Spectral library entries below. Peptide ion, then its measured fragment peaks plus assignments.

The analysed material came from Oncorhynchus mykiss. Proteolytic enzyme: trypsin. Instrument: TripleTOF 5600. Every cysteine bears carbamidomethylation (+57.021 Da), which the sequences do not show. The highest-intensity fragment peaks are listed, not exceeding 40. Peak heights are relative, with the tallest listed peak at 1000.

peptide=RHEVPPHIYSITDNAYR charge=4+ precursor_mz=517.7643
    221.129(171)
    249.123(72)
    262.129(44) = y4^2
    289.161(44)
    310.165(62) = b5^2
    310.675(44)
    338.188(80) = y2
    409.217(69) = y3
    411.249(62)
    413.233(88)
    423.205(81) = b3
    427.225(69) = b7^2
    455.250(45)
    466.247(56)
    494.281(40) = a4
    501.280(1000)
    512.538(45)
    522.274(153) = b4
    523.271(270) = y4
    524.263(72)
    573.337(71)
    621.273(44) = y5-NH3
    638.281(134) = y5
    639.300(81)
    656.860(44)
    657.346(45)
    674.385(171)
    675.374(45)
    722.305(62) = y6-NH3
    739.318(89) = y6
    740.338(62)
    774.383(44)
    787.465(257)
    790.392(45)
    853.426(81) = b7
    854.440(90)
    854.463(45)
    966.521(46) = b8
    1198.607(62) = b10-H2O
    1216.624(124) = b10
Match probability: 0.99